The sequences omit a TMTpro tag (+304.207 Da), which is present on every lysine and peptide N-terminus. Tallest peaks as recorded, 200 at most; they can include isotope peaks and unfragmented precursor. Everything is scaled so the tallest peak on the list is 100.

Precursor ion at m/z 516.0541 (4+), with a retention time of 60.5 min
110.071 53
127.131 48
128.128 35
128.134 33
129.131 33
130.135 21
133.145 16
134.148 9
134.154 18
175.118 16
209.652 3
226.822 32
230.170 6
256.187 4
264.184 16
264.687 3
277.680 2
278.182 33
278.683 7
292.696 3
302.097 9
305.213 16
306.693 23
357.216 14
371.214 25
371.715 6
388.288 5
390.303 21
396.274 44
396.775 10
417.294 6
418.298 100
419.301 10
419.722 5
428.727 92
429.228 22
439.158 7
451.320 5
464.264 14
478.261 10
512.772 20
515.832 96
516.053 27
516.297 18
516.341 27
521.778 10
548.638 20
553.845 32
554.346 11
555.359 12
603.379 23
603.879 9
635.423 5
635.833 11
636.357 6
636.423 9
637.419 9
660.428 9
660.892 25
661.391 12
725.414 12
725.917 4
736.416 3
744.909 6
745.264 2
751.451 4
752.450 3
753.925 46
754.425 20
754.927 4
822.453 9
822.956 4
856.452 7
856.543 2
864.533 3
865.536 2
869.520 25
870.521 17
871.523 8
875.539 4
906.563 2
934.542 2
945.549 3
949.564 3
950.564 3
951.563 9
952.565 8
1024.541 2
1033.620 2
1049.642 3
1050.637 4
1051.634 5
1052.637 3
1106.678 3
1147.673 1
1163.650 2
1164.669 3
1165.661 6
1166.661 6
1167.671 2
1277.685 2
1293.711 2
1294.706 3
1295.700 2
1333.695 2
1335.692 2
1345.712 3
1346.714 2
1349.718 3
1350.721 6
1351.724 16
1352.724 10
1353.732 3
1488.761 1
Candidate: LHGEDVSLDALKR
P(correct): 0.99
Calculated monoisotopic mass: 2060.1875 Da | Error: -0.1 ppm | Intensity explained: 68% | Cleavages seen: 10 of 12 | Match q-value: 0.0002 | Measured neutral mass: 2060.187 Da
Fragment ions:
* 110.071 = imm H
* 127.131 = reporter
* 128.128 = reporter
* 128.134 = reporter
* 129.131 = reporter
* 130.135 = reporter
* 133.145 = reporter
* 134.148 = reporter
* 134.154 = reporter
* 175.118 = y1
* 278.182 = b2^2
* 278.683 = b2^2 isotope
* 302.097 = internal-GED
* 305.213 = cleaved tag
* 306.693 = b3^2
* 371.214 = b4^2
* 371.715 = b4^2 isotope
* 390.303 = a1
* 396.274 = y4^2
* 396.775 = y4^2 isotope
* 418.298 = b1
* 419.301 = b1 isotope
* 419.722 = b5-H2O^2
* 428.727 = b5^2
* 429.228 = b5^2 isotope
* 439.158 = internal-HGED
* 478.261 = b6^2
* 512.772 = b7-H2O^2
* 516.053 = parent^4
* 521.778 = b7^2
* 548.638 = y12^3
* 553.845 = y7^2
* 554.346 = y7^2 isotope
* 555.359 = b2
* 603.379 = y8^2
* 603.879 = y8^2 isotope
* 635.833 = b9^2
* 660.892 = y9^2
* 661.391 = y9^2 isotope
* 725.414 = y10^2
* 725.917 = y10^2 isotope
* 753.925 = y11^2
* 754.425 = y11^2 isotope
* 754.927 = y11^2 2nd isotope
* 822.453 = y12^2
* 822.956 = y12^2 isotope
* 856.452 = b5
* 906.563 = y5
* 1024.541 = b7-H2O
* 1106.678 = y7

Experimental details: The peptides result from digestion with trypsin. Run on Orbitrap Fusion Lumos.